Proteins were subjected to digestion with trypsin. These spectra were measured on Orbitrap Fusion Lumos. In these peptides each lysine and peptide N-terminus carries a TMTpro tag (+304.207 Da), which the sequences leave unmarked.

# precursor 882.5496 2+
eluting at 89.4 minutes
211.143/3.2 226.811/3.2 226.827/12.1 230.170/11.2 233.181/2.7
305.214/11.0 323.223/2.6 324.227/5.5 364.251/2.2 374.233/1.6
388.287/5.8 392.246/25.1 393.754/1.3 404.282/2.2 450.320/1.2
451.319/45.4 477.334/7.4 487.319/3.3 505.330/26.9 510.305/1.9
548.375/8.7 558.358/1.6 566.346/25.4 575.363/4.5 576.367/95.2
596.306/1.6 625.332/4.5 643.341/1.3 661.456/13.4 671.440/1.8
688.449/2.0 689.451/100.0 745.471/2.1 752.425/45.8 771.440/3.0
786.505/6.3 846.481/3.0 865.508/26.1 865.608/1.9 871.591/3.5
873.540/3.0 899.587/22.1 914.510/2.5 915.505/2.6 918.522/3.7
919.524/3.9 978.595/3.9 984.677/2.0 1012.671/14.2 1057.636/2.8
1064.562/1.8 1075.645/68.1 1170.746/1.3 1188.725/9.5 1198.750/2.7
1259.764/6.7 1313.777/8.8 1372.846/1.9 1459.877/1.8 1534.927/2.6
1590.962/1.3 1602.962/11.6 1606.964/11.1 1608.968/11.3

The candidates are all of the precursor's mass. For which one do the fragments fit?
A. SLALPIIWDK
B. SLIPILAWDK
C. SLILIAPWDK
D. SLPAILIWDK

SLALPIIWDK, choice A. The matched b and y ions number 18 for A, 10 for B, 10 for C and 14 for D.

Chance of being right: 99%
Labelled peaks: 211.143 int LP | 305.214 intact tag | 324.227 int LPI | 364.251 a1 | 392.246 b1 | 451.319 y1 | 477.334 a2 | 487.319 b2-H2O | 505.330 b2 | 510.305 int PIIW | 548.375 a3 | 558.358 b3-H2O | 566.346 y2 | 576.367 b3 | 625.332 int PIIWD | 661.456 a4 | 671.440 b4-H2O | 689.451 b4 | 752.425 y3 | 786.505 b5 | 865.508 y4 | 871.591 a6 | 873.540 parent-H2O^2 | 899.587 b6 | 978.595 y5 | 984.677 a7 | 1012.671 b7 | 1057.636 y6-H2O | 1075.645 y6 | 1188.725 y7 | 1198.750 b8 | 1259.764 y8 | 1313.777 b9 | 1372.846 y9